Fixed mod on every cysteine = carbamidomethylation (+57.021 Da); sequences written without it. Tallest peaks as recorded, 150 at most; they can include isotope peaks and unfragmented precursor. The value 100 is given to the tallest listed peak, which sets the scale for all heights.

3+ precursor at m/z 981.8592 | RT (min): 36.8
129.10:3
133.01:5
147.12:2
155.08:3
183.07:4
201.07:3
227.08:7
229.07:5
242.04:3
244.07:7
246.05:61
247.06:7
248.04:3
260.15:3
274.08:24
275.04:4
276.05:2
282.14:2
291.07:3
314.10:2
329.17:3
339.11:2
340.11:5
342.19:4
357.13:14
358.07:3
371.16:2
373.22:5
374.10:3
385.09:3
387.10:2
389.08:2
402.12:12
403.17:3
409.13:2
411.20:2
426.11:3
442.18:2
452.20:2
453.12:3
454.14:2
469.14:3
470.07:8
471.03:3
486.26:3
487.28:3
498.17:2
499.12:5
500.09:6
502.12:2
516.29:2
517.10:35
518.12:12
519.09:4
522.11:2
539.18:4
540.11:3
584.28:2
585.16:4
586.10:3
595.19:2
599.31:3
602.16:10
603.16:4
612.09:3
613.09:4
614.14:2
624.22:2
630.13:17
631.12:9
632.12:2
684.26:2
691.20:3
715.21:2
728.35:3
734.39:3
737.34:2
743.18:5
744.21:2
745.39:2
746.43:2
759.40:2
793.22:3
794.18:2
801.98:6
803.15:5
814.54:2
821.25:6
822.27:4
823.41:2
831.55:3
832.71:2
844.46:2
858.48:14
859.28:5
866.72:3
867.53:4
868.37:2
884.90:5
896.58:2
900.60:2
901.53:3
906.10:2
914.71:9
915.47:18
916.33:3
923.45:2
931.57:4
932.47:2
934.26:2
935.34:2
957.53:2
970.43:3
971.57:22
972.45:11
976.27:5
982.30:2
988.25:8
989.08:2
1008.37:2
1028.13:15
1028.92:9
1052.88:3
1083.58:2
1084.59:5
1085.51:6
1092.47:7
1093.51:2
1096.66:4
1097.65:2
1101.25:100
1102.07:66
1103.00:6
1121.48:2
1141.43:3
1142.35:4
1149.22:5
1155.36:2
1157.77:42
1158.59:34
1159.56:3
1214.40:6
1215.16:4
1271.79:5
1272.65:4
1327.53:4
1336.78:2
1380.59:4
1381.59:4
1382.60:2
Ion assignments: 133.01 (a1); 246.05 (a2); 260.15 (y2); 274.08 (b2); 373.22 (y3); 402.12 (b3); 403.17 (b3 iso1); 486.26 (y4); 517.10 (b4); 518.12 (b4 iso1); 599.31 (y5); 602.16 (a5); 630.13 (b5); 631.12 (b5 iso1); 743.18 (b6); 744.21 (b6 iso1); 858.48 (y16-17^2+ or y16-18^2+); 988.25 (y18^2+); 1101.25 (y20^2+); 1157.77 (y21^2+)
Leading candidate: CIQDILPELEAGSHPEALSHFLLLLK [0.99]
Modified residues: only the fixed ones | Share of listed intensity explained: 39% | Cleavages seen: 10 of 25 | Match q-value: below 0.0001 | Source protein: Integrator complex subunit 3 (IntS3, Q7PLS8) | Taxon: Drosophila melanogaster | Neutral mass: 2942.556 Da | Order not fixed by the main ion series: C1-I2, P7-E8, L9-F21, L25-K26

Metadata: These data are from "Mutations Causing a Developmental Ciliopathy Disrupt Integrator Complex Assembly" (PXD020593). The study's record names Drosophila melanogaster and Homo sapiens. Recorded for this sample: strain: S2. The protease used was trypsin. Tandem mass spectra were obtained on Orbitrap Fusion. MS2 resolution: low (0.5 m/z tolerance).